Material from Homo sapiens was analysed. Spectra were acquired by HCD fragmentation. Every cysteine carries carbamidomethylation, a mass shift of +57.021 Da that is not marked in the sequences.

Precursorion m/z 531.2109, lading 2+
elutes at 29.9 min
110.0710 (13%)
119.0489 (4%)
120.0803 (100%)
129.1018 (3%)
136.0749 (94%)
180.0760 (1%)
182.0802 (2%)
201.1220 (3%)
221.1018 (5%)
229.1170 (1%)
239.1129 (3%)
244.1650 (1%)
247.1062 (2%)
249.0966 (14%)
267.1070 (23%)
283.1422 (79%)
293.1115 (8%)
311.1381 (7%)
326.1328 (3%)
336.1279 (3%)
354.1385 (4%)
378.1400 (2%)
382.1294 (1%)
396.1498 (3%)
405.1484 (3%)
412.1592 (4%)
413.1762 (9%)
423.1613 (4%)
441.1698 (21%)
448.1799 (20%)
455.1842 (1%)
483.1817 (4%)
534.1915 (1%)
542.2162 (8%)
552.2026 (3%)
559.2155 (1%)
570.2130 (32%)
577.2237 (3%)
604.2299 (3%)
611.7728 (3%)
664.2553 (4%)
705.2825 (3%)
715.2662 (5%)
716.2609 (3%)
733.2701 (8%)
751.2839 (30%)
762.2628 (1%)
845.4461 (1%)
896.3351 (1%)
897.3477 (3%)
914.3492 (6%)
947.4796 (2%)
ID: FYSSEHEY [secure, 99%]
Elemental formula: C49H60N10O17
Cleavages seen: 6 of 7
Species: Homo sapiens
Fragment ions: 110.07 is Imm-H, 120.08 is Imm-F, 136.07 is Imm-Y, 182.08 is y1, 239.11 is int(EH-CO), 249.10 is int(EH-H2O), 267.11 is int(EH), 283.14 is a2, 293.11 is y2-H2O, 311.14 is b2, 336.13 is int(SEH-H2O), 354.14 is int(SEH), 378.14 is int(EHE-H2O), 396.15 is int(EHE), 441.17 is int(SSEH), 448.18 is y3, 483.18 is int(SEHE), 559.22 is y4-H2O, 577.22 is y4, 664.26 is y5, 733.27 is y6-H2O, 751.28 is y6, 896.34 is y7-H2O, 914.35 is y7